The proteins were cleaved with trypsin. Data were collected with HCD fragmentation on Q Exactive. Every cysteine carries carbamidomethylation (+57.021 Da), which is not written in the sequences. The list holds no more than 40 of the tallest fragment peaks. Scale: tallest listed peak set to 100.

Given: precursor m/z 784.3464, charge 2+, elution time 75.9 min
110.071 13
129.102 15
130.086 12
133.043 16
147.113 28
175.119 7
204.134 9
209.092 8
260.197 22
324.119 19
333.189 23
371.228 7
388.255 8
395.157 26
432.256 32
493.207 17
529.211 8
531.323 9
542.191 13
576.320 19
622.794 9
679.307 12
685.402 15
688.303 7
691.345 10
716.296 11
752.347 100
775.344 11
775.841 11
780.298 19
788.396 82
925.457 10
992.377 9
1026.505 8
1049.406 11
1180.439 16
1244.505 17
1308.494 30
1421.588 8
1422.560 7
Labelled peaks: 147.11 (y1), 260.20 (y2), 388.26 (y3), 576.32 (y5), 691.35 (y6), 788.40 (y7), 925.46 (y8), 1026.51 (y9), 622.79 (y11^2+), 209.09 (b2), 324.12 (b3), 395.16 (b4), 542.19 (b5), 780.30 (b7), 992.38 (b9), 1049.41 (b10), 1180.44 (b11), 1308.49 (b12), 1421.59 (b13), 129.10 (y1-H2O), 130.09 (y1-NH3), 371.23 (y3-NH3), 716.30 (b7-CH4SO), 1244.51 (b12-CH4SO), 752.35 (precursor-CH4SO^2+), 775.34 (precursor-H2O^2+), 775.84 (precursor-NH3^2+), 529.21 (PDGMQ internal), 110.07 (imm(H))
Candidate sequences:
- (pyro)-QPDAM(ox)THPDGMQIK, 99%
PTMs: cyclisation to pyroglutamate on the N-terminus and oxidation on M5 | Chemical formula: C65H102N18O23S2 | Calculated monoisotopic mass: 1566.6807 Da | Error: -1.5 ppm | Measured neutral mass: 1566.678 Da | Stretches of unproven order: Q1-P2